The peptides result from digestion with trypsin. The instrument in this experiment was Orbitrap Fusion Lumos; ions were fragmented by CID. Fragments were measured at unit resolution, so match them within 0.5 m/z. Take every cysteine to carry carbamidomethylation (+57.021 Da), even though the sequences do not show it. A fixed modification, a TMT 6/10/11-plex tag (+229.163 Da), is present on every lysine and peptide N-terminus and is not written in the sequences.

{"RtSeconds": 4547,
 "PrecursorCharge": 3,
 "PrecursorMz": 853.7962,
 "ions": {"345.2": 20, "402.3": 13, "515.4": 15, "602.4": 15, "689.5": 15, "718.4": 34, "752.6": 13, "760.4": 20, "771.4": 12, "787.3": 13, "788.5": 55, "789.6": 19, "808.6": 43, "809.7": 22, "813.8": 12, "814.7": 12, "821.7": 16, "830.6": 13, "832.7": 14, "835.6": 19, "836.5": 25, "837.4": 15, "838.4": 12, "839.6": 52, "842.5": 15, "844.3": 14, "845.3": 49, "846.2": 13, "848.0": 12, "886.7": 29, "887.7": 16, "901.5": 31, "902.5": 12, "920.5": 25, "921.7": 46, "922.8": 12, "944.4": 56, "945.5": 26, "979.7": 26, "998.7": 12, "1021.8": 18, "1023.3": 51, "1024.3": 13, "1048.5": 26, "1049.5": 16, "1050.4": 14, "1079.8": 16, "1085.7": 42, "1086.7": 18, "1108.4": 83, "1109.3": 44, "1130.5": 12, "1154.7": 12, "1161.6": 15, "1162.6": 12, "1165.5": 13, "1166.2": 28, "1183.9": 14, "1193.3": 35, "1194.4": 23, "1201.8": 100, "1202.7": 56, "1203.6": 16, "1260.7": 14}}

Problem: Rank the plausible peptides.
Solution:
  DGLSGELFIVQARPETVQSQR, high

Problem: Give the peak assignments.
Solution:
718.4,y6
944.4,y8 +PE
886.7,y15^2
979.7,y17^2 +GE
1023.3,y18^2 +S
1079.8,y19^2 +L
1108.4,y20^2 +G
345.2,b1 +D
402.3,b2 +G
515.4,b3 +L
602.4,b4 +S
788.5,b6 +GE
901.5,b7 +L
1048.5,b8 +F
1161.6,b9 +I
1260.7,b10 +V
808.6,b13^2 +QAR
921.7,b15^2 +PE
1021.8,b17^2 +TV
1085.7,b18^2 +Q
1193.3,b20^2 +SQ
760.4,a6
789.6,b6 isotope
902.5,b7 isotope
945.5,y8 isotope
1049.5,b8 isotope
1162.6,b9 isotope

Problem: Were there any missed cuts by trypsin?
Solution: The peptide contains none.